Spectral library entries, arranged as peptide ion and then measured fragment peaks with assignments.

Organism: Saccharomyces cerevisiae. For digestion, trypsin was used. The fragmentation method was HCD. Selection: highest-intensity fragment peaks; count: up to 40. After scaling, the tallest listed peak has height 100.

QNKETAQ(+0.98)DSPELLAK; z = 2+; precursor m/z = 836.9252
- (1302.661, 27) "y12+"
- (1174.639, 27)
- (1173.621, 45) "y11+"
- (1072.558, 27) "y10+"
- (828.932, 24)
- (806.933, 45)
- (774.932, 42)
- (757.445, 27) "y7+"
- (715.881, 18) "y13++"
- (697.674, 16)
- (670.426, 21) "y6+"
- (655.295, 19) "b6-NH3+"
- (542.251, 19)
- (501.227, 25)
- (483.224, 23) "b4-NH3+"
- (337.153, 26)
- (226.121, 20)
- (224.133, 17)
- (218.152, 35) "y2+"
- (147.114, 30) "y1+"
- (129.103, 100) "y1-H2O+"
Reliability: highly likely

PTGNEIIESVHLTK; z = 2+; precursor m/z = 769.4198
- (1441.788, 40)
- (1341.744, 20)
- (1340.718, 56)
- (1040.616, 55)
- (1039.622, 32) "y9+"
- (927.537, 95)
- (926.544, 58) "y8+"
- (814.454, 46)
- (813.453, 39) "y7+"
- (771.448, 18)
- (761.421, 18)
- (697.377, 17)
- (684.411, 26) "y6+"
- (680.385, 18)
- (612.301, 28) "b6+"
- (595.279, 26) "b6-NH3+"
- (589.798, 25)
- (584.307, 17) "a6+"
- (567.287, 17)
- (566.303, 20)
- (499.303, 21)
- (499.217, 58) "b5+"
- (498.306, 45) "y4+"
- (482.193, 23) "b5-NH3+"
- (370.172, 23) "b4+"
- (361.246, 17) "y3+"
- (301.116, 18) "int(GNE)"
- (256.130, 17) "b3+"
- (251.153, 24) "int(HL)"
- (248.162, 38) "y2+"
- (238.121, 22) "b3-H2O+"
- (215.140, 29) "int(LT)"
- (199.109, 44) "b2+"
- (187.144, 18) "int(LT-CO)"
- (171.114, 76) "a2+"
- (147.114, 26) "y1+"
- (136.077, 21)
- (129.103, 35) "y1-H2O+"
- (120.081, 28)
- (110.072, 100) "immonium H"
Reliability: almost certain

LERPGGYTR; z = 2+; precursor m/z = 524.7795
- (918.445, 17) "y8-NH3+"
- (900.439, 10)
- (892.459, 14)
- (875.454, 8)
- (874.440, 12) "b8+"
- (847.438, 7)
- (846.459, 13)
- (821.417, 10)
- (789.403, 16) "y7-NH3+"
- (773.397, 17) "b7+"
- (745.395, 9)
- (739.449, 8)
- (650.328, 100) "y6+"
- (633.309, 11)
- (610.331, 9) "b6+"
- (553.281, 11)
- (516.767, 7)
- (516.273, 13) "prec-NH3++"
- (515.773, 11) "prec-H2O++"
- (507.262, 8)
- (502.771, 9)
- (460.955, 9)
- (403.720, 31) "y7++"
- (399.237, 34) "b3+"
- (395.204, 7) "y7-NH3++"
- (371.244, 7) "a3+"
- (325.668, 15) "y6++"
- (243.135, 16) "b2+"
- (240.136, 7) "b4-NH3++"
- (215.140, 23) "a2+"
- (187.949, 7)
- (175.120, 38) "y1+"
- (158.093, 11) "y1-NH3+"
- (136.076, 26) "immonium Y"
- (130.087, 9)
- (129.103, 25)
- (116.072, 7)
- (115.087, 11)
- (112.087, 23) "immonium R-NH3"
- (110.072, 15)
Reliability: highly likely

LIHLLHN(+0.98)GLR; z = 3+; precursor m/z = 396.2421
- (823.479, 30) "y7+"
- (710.401, 48) "y6+"
- (685.406, 18)
- (677.400, 15)
- (597.314, 33) "y5+"
- (578.326, 33)
- (578.231, 9)
- (509.319, 19)
- (489.285, 16)
- (480.776, 34) "y8++"
- (460.254, 65) "y4+"
- (408.274, 11)
- (364.236, 26) "b3+"
- (360.651, 12)
- (351.205, 15)
- (345.225, 60) "y3+"
- (342.215, 11)
- (323.198, 10)
- (320.852, 24) "y8+++"
- (299.160, 21) "y5++"
- (285.156, 10)
- (251.151, 58) "int(IH)"
- (237.154, 13)
- (229.131, 18)
- (223.157, 34) "int(IH-CO)"
- (213.161, 11)
- (204.136, 11)
- (199.182, 57) "a2+"
- (185.166, 39)
- (175.120, 15) "y1+"
- (170.061, 27)
- (159.092, 26)
- (147.113, 30)
- (132.081, 9)
- (130.087, 14)
- (129.103, 49)
- (123.118, 14)
- (120.082, 24)
- (112.113, 17)
- (110.072, 100) "immonium H"
Reliability: almost certain